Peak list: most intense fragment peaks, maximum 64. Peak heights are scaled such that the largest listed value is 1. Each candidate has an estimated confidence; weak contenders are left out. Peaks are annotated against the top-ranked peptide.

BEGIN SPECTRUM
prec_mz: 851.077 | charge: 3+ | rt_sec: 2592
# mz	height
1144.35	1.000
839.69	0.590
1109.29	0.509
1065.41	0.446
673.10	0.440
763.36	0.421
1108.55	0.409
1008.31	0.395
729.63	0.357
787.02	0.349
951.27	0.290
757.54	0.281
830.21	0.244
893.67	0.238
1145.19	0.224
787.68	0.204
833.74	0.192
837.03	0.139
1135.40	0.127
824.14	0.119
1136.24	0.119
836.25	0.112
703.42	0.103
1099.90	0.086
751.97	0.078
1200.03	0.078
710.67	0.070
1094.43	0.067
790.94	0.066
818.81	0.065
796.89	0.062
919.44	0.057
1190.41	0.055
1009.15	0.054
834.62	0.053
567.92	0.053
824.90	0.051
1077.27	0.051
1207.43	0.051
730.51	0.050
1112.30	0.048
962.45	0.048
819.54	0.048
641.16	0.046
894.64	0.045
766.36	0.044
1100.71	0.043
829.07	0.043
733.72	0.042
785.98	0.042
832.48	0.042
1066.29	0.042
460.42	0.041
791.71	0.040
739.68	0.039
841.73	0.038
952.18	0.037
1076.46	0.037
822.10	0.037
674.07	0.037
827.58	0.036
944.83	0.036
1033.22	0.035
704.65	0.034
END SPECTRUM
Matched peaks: 703.42 y6, 832.48 y7, 919.44 y8, 673.10 y12^2, 729.63 y13^2, 787.02 y14^2, 836.25 y15^2, 893.67 y16^2, 951.27 y17^2, 1008.31 y18^2, 1065.41 y19^2, 1108.55 y20^2, 1144.35 y21^2, 763.36 y21^3, 766.36 b7, 1094.43 b10, 1207.43 b11, 1076.46 b10-H2O, 1099.90 y20-H2O^2 or y20-NH3^2, 1135.40 y21-H2O^2 or y21-NH3^2
Peptide matches:
1. YTASNNDNVDLPLSQSEPVM[Oxidation]GKR: 99%
Modified residues: oxidation on M20; Elemental formula: C106H171N31O40S; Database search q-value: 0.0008; Protein: Fibropellin-1 (A0A8W8JHD7); Location: 403-425; Species: Magallana gigas; Precursor neutral mass: 2550.209 Da; Order not shown by the fragments: Y1-T2, P12-Q15, P18-R23

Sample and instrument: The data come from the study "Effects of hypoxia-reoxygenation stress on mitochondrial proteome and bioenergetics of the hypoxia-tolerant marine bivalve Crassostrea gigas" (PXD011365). Source species: Magallana gigas. Proteolytic enzyme: trypsin. Peptides were fragmented with CID. Fragment masses are of low resolution, good to about 0.5 m/z.